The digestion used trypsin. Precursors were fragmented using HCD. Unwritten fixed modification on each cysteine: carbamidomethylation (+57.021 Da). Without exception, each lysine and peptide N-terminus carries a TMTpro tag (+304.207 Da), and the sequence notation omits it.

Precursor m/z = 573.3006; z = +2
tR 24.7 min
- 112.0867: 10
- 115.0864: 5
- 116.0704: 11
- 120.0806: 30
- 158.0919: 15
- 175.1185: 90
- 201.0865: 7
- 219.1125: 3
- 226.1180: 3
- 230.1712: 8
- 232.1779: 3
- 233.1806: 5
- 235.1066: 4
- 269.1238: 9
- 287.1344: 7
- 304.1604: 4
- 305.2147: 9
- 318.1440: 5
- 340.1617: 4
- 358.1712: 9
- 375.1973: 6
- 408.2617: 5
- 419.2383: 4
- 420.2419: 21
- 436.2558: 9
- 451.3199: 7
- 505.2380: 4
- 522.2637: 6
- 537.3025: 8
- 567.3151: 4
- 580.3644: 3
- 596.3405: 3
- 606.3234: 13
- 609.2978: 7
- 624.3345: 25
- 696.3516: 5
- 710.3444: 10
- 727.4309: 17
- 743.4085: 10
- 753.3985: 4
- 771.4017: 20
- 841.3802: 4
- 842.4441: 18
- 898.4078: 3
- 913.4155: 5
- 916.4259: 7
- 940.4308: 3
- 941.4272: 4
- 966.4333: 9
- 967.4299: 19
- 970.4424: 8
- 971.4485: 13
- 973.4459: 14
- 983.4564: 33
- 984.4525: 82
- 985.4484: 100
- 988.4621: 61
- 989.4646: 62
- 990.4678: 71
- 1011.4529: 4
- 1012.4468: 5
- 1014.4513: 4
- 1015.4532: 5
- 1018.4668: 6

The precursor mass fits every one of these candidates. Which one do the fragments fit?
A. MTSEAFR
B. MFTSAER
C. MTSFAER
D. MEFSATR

Answer: C
Matched fragment ions of the b and y series: 7 for A, 7 for B, 11 for C and 3 for D.

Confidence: 0.99
Peaks accounted for: 175.1185: y1; 304.1604: y2; 375.1973: y3; 522.2637: y4; 609.2978: y5; 710.3444: y6; 436.2558: b1; 537.3025: b2; 624.3345: b3; 771.4017: b4; 842.4441: b5; 158.0919: y1-NH3; 287.1344: y2-NH3; 358.1712: y3-NH3; 505.2380: y4-NH3; 606.3234: b3-H2O; 753.3985: b4-H2O; 408.2617: a1; 596.3405: a3; 743.4085: a4; 112.0867: imm R-NH3; 120.0806: imm F; 305.2147: tag ion